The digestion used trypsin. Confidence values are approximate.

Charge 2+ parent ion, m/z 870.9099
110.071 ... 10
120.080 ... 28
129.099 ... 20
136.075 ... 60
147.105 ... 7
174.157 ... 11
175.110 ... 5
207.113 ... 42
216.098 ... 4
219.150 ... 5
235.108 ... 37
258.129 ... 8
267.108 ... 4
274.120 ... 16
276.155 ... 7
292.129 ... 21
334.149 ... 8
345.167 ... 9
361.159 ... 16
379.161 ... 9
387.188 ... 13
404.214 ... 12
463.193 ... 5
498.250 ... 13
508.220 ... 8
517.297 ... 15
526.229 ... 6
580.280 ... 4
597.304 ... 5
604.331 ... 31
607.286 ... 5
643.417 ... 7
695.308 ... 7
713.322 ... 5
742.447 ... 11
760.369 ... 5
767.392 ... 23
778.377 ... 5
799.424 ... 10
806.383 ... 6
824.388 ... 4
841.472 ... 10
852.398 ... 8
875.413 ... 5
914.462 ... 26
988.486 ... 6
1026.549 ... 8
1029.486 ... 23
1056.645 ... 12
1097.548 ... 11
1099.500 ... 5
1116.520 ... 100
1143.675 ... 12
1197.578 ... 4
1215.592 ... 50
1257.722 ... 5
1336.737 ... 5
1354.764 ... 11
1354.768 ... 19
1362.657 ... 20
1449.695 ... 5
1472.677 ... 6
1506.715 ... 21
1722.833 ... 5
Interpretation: YAGSFVSDFYSLQEK, probability 99%
Mods: none
Calculated mass: 1739.8043 Da
Error: +0.6 ppm
Observed mass: 1739.805 Da
Peak annotations: imm(F) = 120.080; imm(Y) = 136.075; a2 = 207.113; internal AGS = 216.098; b2 = 235.108; b3-H2O = 274.120; y2 = 276.155; b3 = 292.129; b4 = 379.161; y3-NH3 = 387.188; y3 = 404.214; b5-H2O = 508.220; y4 = 517.297; b5 = 526.229; y5 = 604.331; b6-H2O = 607.286; y6 = 767.392; y7 = 914.462; y8 = 1029.486; y9-NH3 = 1099.500; y9 = 1116.520; y10-H2O = 1197.578; y10 = 1215.592; y11 = 1362.657; y12 = 1449.695; y13 = 1506.715